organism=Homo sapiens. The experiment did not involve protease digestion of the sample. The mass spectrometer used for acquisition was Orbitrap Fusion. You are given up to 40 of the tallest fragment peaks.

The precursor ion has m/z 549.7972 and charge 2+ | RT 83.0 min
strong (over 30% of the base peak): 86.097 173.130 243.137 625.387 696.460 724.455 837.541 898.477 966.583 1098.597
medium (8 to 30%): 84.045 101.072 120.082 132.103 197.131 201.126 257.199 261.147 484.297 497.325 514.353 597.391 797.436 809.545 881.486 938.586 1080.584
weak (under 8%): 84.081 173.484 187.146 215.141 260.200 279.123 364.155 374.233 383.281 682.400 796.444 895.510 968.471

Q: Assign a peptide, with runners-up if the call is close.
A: TVTDFFQKL
Assignment confidence: very high

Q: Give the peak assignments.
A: precursor (1098.60), y(7) (898.48), a(2) (173.13), L/I immonium (86.10), b(2) (201.13), y(1) (132.10), F immonium (120.08), y(6) (797.44), Q immonium (101.07), Q-17 immonium (84.05), y(2) (260.20), y(5) (682.40), int. TDF (364.16), K-17 immonium (84.08)
Probably mixed in: RLINQVLEL (2+), giving y(2) (261.15), y(3) (374.23), b(3) (383.28), b(4) (497.33), b(5) (625.39), b(6) (724.46), b(7) (837.54), b(8) (966.58)